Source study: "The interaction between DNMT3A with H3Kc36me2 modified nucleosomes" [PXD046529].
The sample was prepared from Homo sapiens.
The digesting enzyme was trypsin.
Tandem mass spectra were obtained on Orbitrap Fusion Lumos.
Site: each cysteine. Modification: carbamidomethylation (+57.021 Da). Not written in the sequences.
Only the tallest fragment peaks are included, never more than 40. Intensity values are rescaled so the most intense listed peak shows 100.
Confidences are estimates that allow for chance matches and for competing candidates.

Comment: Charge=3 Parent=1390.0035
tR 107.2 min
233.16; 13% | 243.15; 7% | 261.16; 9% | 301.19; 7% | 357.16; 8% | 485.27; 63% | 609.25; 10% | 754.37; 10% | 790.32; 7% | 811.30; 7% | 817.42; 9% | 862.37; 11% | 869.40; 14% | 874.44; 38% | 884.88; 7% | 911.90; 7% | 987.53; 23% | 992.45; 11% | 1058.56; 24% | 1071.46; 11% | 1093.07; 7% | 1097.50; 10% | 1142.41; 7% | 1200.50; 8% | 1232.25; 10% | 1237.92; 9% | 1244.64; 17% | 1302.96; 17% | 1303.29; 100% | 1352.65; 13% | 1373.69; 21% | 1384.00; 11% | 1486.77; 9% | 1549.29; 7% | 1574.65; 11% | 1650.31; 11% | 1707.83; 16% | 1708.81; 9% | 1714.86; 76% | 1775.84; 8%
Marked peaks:
301.19,y3 +GPK
485.27,y5 +PS
817.42,y8 +GFQ
874.44,y9 +G
987.53,y10 +L
1058.56,y11 +A
1244.64,y12 +W
1373.69,y13 +E
1486.77,y14 +I
1714.86,y16 +PM
1650.31,y31++
1303.29,y36+++
261.16,b2 +LF
754.37,b6
869.40,b7 +D
1071.46,b9 +SD
1200.50,b10 +E
1574.65,b14
992.45,b18-H2O++
233.16,a2
1384.00,precursor-H2O+++
357.16,int. PVC
609.25,int. PVCHD
Likeliest peptide: LFPVCHDSDESDTAKAVEVQN[-17.0265]KPMIEWALGGFQPSGPK (20%) / LFPVCHDSDESDTAKAVEVQ[-17.0265]NKPMIEWALGGFQPSGPK (15%) / something unlisted (65%)
Precursor neutral mass: 4166.989 Da